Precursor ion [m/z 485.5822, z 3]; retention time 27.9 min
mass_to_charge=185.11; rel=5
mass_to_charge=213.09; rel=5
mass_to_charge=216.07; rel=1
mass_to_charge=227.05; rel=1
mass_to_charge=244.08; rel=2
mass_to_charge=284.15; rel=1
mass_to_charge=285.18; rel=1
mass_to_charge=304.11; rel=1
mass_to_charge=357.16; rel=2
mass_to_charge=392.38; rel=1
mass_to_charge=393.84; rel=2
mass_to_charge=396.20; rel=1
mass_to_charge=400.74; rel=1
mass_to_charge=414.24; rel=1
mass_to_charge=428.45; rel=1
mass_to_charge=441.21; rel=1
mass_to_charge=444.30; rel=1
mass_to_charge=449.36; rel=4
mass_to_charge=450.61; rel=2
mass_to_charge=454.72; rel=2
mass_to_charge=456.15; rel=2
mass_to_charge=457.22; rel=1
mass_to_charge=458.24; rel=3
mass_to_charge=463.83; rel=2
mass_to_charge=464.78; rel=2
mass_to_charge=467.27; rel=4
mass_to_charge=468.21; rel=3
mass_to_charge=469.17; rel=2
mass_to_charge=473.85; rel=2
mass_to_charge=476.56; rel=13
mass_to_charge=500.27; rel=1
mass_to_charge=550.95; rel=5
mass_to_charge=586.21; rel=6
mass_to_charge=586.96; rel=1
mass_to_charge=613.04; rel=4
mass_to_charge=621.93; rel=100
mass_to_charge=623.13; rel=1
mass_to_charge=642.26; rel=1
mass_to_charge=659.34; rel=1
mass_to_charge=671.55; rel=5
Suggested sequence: IVAATVEQSHDER (prob. 0.99)
PTMs: none | Chemical formula: C60H99N19O23 | Calculated mass: 1453.7161 Da | Mass error: +5.9 ppm | Backbone bonds with an ion: 4 of 12 | From protein: Proline--tRNA ligase (proS, A0A1E7YPT6) | Species: Acidithiobacillus caldus | Order not shown by the fragments: T5-R13
Ions assigned: 185.11 is a2; 213.09 is b2; 550.95 is y9^2; 586.21 is y10^2; 621.93 is y11^2; 671.55 is y12^2

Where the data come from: The sample is from Acidithiobacillus caldus. Sample conditions: strain: DSM 8584; genome: GCF_000175575.2; setting: axenic continuous culture, 38 °C; medium: Mackintosh basal salt medium with 5 mM potassium tetrathionate, pH 2.0. The protease used was trypsin. The fragmentation method was CID, and the measurements were made on LTQ Orbitrap Elite. MS2 resolution: low (0.5 m/z tolerance).